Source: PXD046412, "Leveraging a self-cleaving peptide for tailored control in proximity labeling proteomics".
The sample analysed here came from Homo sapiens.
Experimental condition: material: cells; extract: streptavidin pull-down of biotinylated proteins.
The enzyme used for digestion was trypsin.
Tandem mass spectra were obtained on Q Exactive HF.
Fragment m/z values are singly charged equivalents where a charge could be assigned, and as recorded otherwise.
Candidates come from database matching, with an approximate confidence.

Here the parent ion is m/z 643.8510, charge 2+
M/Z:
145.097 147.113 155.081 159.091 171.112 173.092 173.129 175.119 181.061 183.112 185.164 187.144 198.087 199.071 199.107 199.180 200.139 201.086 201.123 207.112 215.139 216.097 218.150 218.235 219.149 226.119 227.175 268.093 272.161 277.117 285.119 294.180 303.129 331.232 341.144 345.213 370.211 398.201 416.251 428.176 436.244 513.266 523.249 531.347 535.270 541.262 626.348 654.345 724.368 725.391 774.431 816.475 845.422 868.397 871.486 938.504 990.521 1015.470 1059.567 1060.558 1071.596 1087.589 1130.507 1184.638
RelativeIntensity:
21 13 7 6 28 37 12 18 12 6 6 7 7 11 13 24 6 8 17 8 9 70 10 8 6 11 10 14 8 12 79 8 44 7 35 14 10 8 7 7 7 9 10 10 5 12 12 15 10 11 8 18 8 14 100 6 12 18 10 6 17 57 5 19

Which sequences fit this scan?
{"SQSLPGADSLLAK": "confident"}

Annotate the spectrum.
871.486 y9, 285.119 b3-H2O, 216.097 b2, 303.129 b3, 341.144 internal-PGAD, 201.123 y2-NH3, 1071.596 y11, 147.113 y1, 541.262 internal-PGADSL, 199.071 b2-NH3, 226.119 internal-PGA, 531.347 y5, 218.150 y2, 513.266 b5, 774.431 y8, 398.201 b4-H2O, 436.244 y9²⁺, 428.176 internal-PGADS, 331.232 y3, 198.087 b2-H2O, 200.139 y2-H2O

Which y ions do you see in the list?
y1, y2, y3, y5, y8, y9 and y11.

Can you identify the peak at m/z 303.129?
The ion b3 accounts for m/z 303.129: the first 3 residues (SQS), charge 1+.

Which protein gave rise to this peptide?
Transformation/transcription domain-associated protein (TRRAP, Q9Y4A5), residues 2075 to 2087.